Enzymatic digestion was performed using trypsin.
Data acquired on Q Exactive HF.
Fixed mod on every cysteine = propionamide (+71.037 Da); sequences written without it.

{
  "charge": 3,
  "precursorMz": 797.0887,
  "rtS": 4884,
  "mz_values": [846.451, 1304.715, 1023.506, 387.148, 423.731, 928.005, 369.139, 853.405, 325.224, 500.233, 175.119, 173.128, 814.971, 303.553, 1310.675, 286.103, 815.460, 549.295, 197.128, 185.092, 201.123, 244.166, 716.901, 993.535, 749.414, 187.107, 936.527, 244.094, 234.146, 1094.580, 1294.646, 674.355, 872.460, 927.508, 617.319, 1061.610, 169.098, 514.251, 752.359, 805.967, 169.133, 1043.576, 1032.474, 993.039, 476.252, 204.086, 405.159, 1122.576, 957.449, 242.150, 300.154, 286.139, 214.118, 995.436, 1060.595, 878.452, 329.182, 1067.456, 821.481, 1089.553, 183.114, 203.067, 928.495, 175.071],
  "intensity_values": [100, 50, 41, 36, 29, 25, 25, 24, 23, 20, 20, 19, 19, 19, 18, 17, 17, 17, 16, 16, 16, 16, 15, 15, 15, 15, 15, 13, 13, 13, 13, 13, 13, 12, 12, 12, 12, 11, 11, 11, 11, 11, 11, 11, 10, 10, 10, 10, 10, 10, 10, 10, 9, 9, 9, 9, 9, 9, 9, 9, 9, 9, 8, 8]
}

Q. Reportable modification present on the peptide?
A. No, none.

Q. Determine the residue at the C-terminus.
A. Lysine [K].

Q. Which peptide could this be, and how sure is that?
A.
1. DSTTIQDPVKPFTLPSLTDVSK (confident, 99%)

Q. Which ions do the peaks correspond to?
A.
- 169.133: int(PV-CO)
- 173.128: int(SL-CO)
- 175.071: a2+
- 183.114: int(SL-H2O)
- 185.092: int(PS)
- 197.128: int(PV)
- 201.123: int(SL)
- 203.067: b2+
- 234.146: y2+
- 242.150: int(IQ)
- 244.094: int(QD)
- 286.103: b3-H2O+
- 325.224: int(PVK)
- 387.148: b4-H2O+
- 405.159: b4+
- 423.731: y8++
- 500.233: b5-H2O+
- 514.251: int(PSLTD)
- 549.295: y5+
- 716.901: y13++
- 749.414: y7+
- 805.967: y15-H2O++
- 814.971: y15++
- 846.451: y8+
- 927.508: y17-H2O++
- 928.005: y17-NH3++
- 936.527: y17++
- 957.449: b9+
- 993.039: y18++
- 993.535: y18++ isotope
- 1043.576: y19++
- 1060.595: y10+
- 1304.715: y12+
Probably mixed in: SVLGDVGITEVFSDR (2+), giving y1+ 175.119, b2+ 187.107, y6+ 752.359, y7+ 853.405, y9+ 1023.506, y10+ 1122.576